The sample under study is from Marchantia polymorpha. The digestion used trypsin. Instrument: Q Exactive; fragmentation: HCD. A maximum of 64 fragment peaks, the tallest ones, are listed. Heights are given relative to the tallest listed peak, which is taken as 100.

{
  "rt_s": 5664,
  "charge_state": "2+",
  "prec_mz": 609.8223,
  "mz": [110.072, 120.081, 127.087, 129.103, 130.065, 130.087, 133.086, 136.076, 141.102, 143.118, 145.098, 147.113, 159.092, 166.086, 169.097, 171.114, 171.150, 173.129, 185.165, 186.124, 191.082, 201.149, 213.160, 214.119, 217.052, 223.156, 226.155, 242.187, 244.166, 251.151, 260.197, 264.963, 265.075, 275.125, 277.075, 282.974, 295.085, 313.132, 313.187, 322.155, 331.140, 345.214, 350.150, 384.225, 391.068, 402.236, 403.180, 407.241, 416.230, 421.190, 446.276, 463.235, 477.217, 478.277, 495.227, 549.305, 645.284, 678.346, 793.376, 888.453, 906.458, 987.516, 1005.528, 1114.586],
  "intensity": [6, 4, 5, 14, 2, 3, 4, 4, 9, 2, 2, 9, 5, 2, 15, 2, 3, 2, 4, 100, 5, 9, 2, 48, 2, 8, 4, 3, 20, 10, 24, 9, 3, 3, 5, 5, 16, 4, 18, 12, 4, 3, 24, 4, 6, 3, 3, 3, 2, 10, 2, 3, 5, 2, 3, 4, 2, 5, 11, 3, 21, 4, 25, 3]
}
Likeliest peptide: NVVLDEFGTPK (99%)
Theoretical neutral mass: 1217.6292 Da | Precursor mass error: +0.7 ppm | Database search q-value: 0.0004
Fragment matches:
y1	147.113
y2	244.166
y3	345.214
y4	402.236
y5	549.305
y6	678.346
y7	793.376
y8	906.458
y9	1005.528
b2	214.119
b3	313.187
y1-H2O	129.103
y1-NH3	130.087
y2-H2O	226.155
y4-H2O	384.225
y8-H2O	888.453
y9-H2O	987.516
a2	186.124
int. VL-CO	185.165
int. VL	213.160
imm F	120.081